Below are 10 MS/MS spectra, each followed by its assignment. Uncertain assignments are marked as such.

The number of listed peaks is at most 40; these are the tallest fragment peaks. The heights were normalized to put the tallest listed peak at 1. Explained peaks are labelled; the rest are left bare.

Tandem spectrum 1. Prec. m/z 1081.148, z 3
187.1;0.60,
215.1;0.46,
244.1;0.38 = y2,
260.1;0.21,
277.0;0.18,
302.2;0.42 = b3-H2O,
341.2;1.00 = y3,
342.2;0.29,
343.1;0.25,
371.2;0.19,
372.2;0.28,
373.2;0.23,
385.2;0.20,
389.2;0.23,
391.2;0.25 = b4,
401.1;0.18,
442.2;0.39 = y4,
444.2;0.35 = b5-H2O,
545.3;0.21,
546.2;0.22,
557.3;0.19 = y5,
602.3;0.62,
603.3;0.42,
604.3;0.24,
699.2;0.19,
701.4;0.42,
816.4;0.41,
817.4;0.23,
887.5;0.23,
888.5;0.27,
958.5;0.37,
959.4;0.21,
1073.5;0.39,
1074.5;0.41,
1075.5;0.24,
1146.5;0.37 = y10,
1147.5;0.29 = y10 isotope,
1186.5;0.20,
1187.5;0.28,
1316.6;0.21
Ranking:
1) ATFAAFYPNC(cam)YSVFGFHDPDFETDTPPK (90%)
Chemical formula: C152H201N33O45S; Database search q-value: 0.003; Protein's organism: Trichodesmium erythraeum; Measured neutral mass: 3240.422 Da

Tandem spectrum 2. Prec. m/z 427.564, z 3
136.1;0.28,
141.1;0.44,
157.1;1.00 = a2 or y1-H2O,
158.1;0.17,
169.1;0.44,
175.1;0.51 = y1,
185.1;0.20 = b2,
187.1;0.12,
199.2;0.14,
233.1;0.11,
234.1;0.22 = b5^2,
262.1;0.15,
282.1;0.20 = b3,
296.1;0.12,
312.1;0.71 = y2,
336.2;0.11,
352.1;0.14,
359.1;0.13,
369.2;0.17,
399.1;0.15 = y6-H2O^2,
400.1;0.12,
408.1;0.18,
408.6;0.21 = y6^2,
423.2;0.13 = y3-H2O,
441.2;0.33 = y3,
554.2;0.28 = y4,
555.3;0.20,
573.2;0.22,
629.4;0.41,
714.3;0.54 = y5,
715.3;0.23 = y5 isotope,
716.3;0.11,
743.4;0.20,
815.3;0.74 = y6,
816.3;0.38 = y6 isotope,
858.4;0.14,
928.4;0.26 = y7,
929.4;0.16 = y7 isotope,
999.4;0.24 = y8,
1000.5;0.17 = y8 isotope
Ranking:
1) ALPALTC(cam)LEHR (99%)
Chemical formula: C55H93N17O16S; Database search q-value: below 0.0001; Protein's organism: Trichodesmium erythraeum; Measured neutral mass: 1279.670 Da

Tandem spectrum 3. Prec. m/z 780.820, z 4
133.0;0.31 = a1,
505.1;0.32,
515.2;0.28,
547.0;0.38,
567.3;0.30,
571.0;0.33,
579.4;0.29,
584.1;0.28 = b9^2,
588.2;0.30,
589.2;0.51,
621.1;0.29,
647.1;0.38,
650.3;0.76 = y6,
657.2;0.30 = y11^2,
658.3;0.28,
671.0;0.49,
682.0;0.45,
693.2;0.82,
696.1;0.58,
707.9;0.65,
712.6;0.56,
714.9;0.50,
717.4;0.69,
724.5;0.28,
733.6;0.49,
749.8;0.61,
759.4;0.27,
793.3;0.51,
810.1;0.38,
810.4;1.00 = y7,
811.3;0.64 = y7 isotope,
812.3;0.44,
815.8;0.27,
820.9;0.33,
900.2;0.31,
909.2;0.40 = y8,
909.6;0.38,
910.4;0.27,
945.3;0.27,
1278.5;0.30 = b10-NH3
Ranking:
1) C(cam)NEC(cam)SHEYSQLSKPSDC(cam)EVC(cam)GANNFK (60%)
Measured neutral mass: 3119.251 Da

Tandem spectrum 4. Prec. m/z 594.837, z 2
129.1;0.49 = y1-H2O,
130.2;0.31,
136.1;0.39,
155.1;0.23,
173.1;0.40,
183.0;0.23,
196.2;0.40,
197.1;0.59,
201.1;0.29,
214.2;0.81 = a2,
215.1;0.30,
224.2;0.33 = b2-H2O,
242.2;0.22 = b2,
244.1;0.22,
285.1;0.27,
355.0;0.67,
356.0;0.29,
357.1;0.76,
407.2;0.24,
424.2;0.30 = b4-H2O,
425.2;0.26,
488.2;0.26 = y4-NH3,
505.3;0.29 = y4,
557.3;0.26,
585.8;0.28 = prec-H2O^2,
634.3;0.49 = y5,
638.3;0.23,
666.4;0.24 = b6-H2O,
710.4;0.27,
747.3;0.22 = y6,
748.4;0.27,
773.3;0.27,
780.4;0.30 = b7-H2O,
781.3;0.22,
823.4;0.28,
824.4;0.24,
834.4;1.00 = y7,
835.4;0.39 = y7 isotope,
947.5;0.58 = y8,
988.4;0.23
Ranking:
1) QIISIENLMK (99%)
Chemical formula: C52H93N13O16S; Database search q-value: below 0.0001; Protein's organism: Trichodesmium erythraeum; Measured neutral mass: 1187.659 Da

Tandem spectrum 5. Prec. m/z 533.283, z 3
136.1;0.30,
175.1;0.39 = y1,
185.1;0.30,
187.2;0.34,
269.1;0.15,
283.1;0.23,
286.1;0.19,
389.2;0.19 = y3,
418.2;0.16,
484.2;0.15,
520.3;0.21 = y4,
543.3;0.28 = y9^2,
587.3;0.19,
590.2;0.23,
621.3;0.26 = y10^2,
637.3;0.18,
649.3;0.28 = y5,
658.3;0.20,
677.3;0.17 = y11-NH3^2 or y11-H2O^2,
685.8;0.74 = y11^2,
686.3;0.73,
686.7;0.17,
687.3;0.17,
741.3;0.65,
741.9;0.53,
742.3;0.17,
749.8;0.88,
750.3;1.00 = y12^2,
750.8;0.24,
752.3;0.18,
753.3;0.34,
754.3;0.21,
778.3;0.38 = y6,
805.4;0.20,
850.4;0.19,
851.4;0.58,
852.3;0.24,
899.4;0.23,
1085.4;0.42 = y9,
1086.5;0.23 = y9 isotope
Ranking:
1) VQERPPLEEMTLR (99%)
Chemical formula: C68H116N20O22S; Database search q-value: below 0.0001; Protein's organism: Trichodesmium erythraeum; Measured neutral mass: 1596.827 Da

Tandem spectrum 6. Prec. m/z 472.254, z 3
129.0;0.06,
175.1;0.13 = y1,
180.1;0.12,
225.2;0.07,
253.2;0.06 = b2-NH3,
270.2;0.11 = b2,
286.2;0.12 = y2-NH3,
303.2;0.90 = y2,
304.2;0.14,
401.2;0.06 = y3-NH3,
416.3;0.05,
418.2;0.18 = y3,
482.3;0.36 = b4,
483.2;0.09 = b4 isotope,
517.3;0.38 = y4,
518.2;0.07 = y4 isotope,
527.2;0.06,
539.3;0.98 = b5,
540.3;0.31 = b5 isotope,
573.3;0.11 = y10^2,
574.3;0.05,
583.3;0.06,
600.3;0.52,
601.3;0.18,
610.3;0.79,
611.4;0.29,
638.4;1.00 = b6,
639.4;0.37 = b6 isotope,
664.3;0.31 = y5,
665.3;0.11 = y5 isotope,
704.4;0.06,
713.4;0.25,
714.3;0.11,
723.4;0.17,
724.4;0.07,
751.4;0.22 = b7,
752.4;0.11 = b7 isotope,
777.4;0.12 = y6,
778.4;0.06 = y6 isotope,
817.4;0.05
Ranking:
1) RLPDGVIM(ox)VDQR (99%)
Chemical formula: C59H103N19O19S; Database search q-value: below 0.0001; Protein's organism: Trichodesmium erythraeum; Measured neutral mass: 1413.740 Da

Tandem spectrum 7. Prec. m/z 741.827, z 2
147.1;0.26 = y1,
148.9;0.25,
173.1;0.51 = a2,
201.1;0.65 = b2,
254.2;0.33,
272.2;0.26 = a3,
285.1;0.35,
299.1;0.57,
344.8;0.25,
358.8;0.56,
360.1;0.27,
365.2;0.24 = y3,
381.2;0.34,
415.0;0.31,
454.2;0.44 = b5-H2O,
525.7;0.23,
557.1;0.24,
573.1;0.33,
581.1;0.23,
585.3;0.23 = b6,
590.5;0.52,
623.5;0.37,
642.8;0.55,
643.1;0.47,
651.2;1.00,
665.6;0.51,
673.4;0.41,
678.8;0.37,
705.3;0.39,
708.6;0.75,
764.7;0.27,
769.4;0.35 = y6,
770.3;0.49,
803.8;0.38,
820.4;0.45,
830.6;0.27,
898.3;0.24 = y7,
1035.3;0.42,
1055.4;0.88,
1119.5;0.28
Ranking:
1) EAVGDLEM(ox)QEM(ox)AK (90%)
Chemical formula: C59H99N15O25S2; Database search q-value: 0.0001; Protein's organism: Trichodesmium erythraeum; Measured neutral mass: 1481.639 Da

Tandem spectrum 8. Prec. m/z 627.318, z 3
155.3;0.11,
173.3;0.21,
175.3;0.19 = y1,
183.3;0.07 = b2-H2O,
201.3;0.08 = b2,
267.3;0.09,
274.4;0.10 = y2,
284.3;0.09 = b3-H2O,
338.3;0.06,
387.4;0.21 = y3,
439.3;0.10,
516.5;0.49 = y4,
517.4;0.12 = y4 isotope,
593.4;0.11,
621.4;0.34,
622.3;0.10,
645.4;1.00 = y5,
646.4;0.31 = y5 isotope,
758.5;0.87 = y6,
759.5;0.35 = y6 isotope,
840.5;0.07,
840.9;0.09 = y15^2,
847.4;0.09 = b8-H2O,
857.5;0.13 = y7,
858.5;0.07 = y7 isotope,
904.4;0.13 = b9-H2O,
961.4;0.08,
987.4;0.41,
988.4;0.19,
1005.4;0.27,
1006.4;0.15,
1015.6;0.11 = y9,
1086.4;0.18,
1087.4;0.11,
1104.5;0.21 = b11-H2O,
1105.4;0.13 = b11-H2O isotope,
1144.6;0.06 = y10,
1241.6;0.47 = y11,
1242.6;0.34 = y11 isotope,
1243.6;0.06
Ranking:
1) EATAEHPEGTVIEELVR (99%)
Chemical formula: C80H130N22O30; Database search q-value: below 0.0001; Protein's organism: Trichodesmium erythraeum; Measured neutral mass: 1878.932 Da

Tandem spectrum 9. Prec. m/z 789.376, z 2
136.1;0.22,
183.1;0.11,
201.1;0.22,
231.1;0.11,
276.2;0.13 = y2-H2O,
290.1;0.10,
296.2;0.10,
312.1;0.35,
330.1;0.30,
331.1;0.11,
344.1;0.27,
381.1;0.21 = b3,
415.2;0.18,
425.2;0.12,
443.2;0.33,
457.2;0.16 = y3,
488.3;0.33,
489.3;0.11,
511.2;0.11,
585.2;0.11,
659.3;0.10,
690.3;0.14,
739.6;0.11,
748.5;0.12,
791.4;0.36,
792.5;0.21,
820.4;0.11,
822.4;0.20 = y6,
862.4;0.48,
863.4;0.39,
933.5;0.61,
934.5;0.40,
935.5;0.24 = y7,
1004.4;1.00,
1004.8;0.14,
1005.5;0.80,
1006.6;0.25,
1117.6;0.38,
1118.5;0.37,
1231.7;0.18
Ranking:
1) YGC(cam)YVLHLDYFK (90%)
Chemical formula: C76H104N16O19S; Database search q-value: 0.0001; Protein's organism: Trichodesmium erythraeum; Measured neutral mass: 1576.737 Da

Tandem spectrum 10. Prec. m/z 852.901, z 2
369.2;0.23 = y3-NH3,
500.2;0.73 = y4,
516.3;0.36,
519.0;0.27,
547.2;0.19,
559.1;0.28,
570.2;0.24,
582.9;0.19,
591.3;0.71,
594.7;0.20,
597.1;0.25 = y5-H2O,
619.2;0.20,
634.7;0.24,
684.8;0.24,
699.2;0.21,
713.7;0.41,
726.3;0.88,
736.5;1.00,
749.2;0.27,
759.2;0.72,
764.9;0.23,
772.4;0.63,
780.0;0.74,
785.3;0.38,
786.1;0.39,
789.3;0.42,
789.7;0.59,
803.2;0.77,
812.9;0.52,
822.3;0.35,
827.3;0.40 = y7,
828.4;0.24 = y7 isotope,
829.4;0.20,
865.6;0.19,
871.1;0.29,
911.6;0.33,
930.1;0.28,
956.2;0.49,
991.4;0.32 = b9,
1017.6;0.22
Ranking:
1) QASADQNYLVDNPNR (90%)
Chemical formula: C70H109N23O27; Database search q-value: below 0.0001; Protein's organism: Trichodesmium erythraeum; Measured neutral mass: 1703.787 Da

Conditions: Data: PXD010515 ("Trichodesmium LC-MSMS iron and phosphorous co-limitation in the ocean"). The sample was obtained from Trichodesmium erythraeum IMS101. The proteins had been digested by trypsin. Data were collected on Orbitrap Fusion. Fragment tolerance: 0.5 m/z.